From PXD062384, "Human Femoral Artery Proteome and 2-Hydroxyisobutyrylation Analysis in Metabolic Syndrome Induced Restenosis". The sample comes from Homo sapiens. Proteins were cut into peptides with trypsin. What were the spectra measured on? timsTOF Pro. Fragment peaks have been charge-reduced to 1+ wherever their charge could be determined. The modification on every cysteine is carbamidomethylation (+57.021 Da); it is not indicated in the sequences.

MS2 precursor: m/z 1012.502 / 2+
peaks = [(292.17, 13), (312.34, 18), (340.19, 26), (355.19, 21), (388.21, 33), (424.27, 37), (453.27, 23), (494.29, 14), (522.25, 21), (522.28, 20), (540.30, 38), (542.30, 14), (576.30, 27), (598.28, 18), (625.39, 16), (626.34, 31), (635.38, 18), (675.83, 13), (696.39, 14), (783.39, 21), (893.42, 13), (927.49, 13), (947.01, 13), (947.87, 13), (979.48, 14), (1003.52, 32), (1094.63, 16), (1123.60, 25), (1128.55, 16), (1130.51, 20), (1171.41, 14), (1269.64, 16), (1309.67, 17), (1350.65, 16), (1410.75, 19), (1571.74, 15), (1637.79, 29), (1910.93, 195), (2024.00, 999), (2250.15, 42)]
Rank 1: IPEISIQDMTAQVTSPSGK with a sodium ion in place of a proton (+21.982 Da) (unlocalised)
Confidence: 40%
Alternative assignments: another sequence or form, probability 60%
Identified fragments: b3 (340.19); y4 (388.21); b4 (453.27); b5 (540.30); y6 (576.30); b6-H2O (635.38); y15 (1571.74); y18 (1910.93); prec (2024.00)